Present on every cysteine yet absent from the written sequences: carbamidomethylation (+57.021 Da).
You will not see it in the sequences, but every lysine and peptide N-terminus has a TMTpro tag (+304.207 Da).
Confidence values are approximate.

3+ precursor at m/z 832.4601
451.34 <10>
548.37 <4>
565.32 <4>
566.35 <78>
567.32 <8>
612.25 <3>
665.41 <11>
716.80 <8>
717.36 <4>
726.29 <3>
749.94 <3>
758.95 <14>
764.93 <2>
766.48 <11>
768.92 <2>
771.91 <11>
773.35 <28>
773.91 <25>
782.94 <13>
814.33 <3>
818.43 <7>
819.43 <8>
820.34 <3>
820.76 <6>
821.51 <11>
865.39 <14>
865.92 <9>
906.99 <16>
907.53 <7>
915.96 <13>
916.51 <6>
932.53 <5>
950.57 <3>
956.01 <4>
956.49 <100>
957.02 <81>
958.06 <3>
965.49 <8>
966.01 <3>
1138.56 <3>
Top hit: WTTQPEEQQLLATVDK - 90%
Monoisotopic mass: 2494.3564 Da
From protein: Putative carboxypeptidase (KY5_7109, A0A291QKS6)
Location: 45-60
Taxon: Streptomyces formicae
Measured neutral mass: 2494.358 Da
Labelled peaks:
ion	m/z
y1+	451.34
y2-H2O+	548.37
y2+	566.35
y2+ isotope	567.32
y3+	665.41
y4+	766.48
b10++	773.35
y5-H2O+	819.43
y5-H2O+ isotope	820.34
b4+	821.51
b12++	865.39
b13-H2O++	906.99
b13++	915.96
y6-H2O+	932.53
y6+	950.57
b14-H2O++	956.49
b14++	965.49

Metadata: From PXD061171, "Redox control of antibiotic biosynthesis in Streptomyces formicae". Origin (species): Streptomyces formicae. Conditions of this sample: material: whole-cell biomass; medium: SFM agar; time: 5 days growth. For digestion, trypsin was used. Acquired on Orbitrap Eclipse with CID. Fragment m/z values are accurate only to about 0.5.